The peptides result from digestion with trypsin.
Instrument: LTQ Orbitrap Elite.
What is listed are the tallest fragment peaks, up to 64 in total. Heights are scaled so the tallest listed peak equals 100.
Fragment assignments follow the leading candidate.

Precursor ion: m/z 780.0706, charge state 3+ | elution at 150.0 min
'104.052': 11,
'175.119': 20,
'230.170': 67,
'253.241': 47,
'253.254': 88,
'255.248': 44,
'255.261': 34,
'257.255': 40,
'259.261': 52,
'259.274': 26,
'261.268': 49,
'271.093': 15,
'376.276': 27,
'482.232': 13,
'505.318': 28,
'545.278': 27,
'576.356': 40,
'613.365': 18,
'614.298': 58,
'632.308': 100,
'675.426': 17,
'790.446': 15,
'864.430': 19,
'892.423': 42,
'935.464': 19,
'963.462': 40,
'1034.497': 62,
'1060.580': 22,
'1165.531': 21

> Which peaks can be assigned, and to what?
y1 = 376.276, y2 = 505.318, y3 = 576.356, y4 = 675.426, y5 = 790.446, y8 = 1060.580, b3 = 545.278, b4 = 632.308, b6 = 892.423, b7 = 963.462, b8 = 1034.497, b9 = 1165.531, b4-H2O = 614.298, a6 = 864.430, a7 = 935.464, M immonium = 104.052, whole tag = 230.170

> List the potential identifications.
(tmt)-DEASPYAAMLAAQDVAEK(tmt)
Confidence: 0.99
Competing matches: -